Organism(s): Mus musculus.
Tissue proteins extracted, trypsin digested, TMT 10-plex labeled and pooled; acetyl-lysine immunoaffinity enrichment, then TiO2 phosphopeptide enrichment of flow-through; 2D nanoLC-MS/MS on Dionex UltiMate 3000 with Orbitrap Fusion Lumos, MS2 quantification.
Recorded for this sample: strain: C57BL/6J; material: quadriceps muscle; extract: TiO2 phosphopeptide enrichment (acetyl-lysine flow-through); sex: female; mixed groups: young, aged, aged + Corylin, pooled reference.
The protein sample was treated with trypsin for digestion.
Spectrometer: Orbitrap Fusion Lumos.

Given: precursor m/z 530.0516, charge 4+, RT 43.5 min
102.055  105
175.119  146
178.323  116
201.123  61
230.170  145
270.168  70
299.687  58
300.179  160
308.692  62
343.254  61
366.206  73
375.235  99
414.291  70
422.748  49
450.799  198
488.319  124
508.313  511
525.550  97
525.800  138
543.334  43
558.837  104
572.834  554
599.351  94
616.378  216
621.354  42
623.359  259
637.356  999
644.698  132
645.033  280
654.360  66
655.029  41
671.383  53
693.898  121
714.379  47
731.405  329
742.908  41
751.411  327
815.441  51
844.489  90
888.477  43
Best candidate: (+229.16)-IAEK(+229.16)DEEIDQLK(+72.02)R
Probability correct: 75%
Fragment ions: 102.055 = immonium E | 175.119 = y1 | 230.170 = intact tag | 300.179 = y4-NH3++ | 308.692 = y4++ | 343.254 = b1 | 366.206 = y5++ | 375.235 = y2 | 414.291 = b2 | 422.748 = y6++ | 450.799 = b4++ | 488.319 = y3 | 508.313 = b5++ | 525.550 = precursor-H2O++++ | 525.800 = precursor-NH3++++ | 543.334 = b3 | 572.834 = b6++ | 599.351 = y4-NH3 | 616.378 = y4 | 637.356 = b7++ | 693.898 = b8++ | 714.379 = y5-NH3 | 731.405 = y5 | 751.411 = b9++ | 815.441 = b10++ | 844.489 = y6